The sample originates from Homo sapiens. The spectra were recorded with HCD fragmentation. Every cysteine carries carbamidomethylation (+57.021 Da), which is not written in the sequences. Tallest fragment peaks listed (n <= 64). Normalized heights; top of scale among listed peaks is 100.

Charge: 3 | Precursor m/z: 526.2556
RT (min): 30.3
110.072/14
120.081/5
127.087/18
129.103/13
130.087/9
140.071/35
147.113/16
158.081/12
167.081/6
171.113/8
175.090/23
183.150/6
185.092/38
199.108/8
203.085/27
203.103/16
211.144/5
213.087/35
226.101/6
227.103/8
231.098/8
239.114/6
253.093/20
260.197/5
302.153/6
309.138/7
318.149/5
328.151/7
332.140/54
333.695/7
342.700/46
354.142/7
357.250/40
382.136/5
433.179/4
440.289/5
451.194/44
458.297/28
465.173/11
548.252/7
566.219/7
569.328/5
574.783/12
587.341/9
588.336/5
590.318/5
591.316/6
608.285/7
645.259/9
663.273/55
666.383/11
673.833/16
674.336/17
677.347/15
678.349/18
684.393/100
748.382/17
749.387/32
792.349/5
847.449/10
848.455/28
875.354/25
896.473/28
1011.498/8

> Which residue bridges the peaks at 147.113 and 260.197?
The interval measures 113.084 and matches leucine or isoleucine (L/I), residue mass 113.084.

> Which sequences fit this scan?
ETPTHDPDPETPLK
Certainty: secure

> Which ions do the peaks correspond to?
m/z 684.393: y6+
m/z 663.273: b6-H2O+
m/z 332.140: b6-H2O++
m/z 342.700: y6++
m/z 451.194: int. PTHD
m/z 357.250: y3+
m/z 213.087: b2-H2O+
m/z 896.473: y8+
m/z 458.297: y4+
m/z 875.354: b8-H2O+
m/z 253.093: int. HD
m/z 674.336: y12++ isotope
m/z 203.103: a2+
m/z 673.833: y12++
m/z 147.113: y1+
m/z 110.072: imm H
m/z 129.103: y1-H2O+
m/z 574.783: y10++
m/z 465.173: int. HDPD
m/z 666.383: y6-H2O+
m/z 587.341: y5+
m/z 130.087: y1-NH3+
m/z 227.103: int. PE
m/z 231.098: b2+
m/z 199.108: int. TP
m/z 171.113: int. TP-CO
m/z 1011.498: y9+
m/z 354.142: int. THD
m/z 328.151: b3+
m/z 333.695: y6-H2O++
m/z 548.252: b5-H2O+
m/z 183.150: int. PL-CO
m/z 239.114: int. TH
m/z 211.144: int. PL
m/z 260.197: y2+
m/z 440.289: y4-H2O+
m/z 569.328: y5-H2O+

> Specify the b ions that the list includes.
b2 and b3.

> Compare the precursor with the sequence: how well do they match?
Since the calculated m/z is 526.2545, the error works out to +2.1 ppm.